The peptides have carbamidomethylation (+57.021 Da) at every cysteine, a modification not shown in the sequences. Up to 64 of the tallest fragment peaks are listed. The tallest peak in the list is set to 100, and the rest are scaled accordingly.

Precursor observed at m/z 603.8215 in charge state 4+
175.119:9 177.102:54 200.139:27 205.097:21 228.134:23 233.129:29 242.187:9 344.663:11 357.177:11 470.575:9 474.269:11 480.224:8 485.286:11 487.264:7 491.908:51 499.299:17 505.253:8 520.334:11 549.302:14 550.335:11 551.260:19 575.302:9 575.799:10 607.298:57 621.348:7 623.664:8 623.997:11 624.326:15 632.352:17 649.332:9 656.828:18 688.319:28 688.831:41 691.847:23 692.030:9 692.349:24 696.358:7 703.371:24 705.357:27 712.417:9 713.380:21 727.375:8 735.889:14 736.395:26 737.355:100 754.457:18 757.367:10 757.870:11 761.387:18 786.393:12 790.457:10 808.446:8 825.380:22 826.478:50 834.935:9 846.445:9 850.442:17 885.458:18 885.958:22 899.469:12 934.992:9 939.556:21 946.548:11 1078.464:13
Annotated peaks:
m/z 175.119: y1 +R
m/z 480.224: y4 +GM[Oxidation]T
m/z 551.260: y5 +A
m/z 688.319: y6 +H
m/z 344.663: y6(2+)
m/z 825.380: y7 +H
m/z 505.253: y9(2+) +AI
m/z 607.298: y11(2+) +GF
m/z 688.831: y12(2+) +Y
m/z 737.355: y13(2+) +P
m/z 491.908: y13(3+)
m/z 850.442: y15(2+) +LL
m/z 228.134: b2 +NL
m/z 357.177: b3 +E
m/z 713.380: b6 +LKD
m/z 939.556: b8 +LL
m/z 487.264: y5-CH4SO
m/z 575.302: y11-CH4SO(2+)
m/z 656.828: y12-CH4SO(2+)
m/z 705.357: y13-CH4SO(2+)
m/z 696.358: b6-NH3
m/z 200.139: a2
m/z 177.102: internal GF-CO
m/z 205.097: internal GF
m/z 242.187: internal LK
m/z 649.332: internal PYGFAI
m/z 575.799: y11-CH4SO(2+)+i
Putative peptide: NLELKDLLPYGFAIHHAGM[Oxidation]TR - secure, 99%
Modified residues: oxidation on M19 | Molecular formula: C109H170N30O30S | Calculated mass: 2411.2420 Da | Explained intensity: 54% | Bond coverage: 12 of 20 | Neutral mass: 2411.257 Da | Residues the ladder does not order: N1-L2, L4-D6, G11-F12, A13-I14, G18-T20

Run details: In terms of species, the sample is from Homo sapiens. Digest: trypsin. The peptide ions were fragmented by HCD.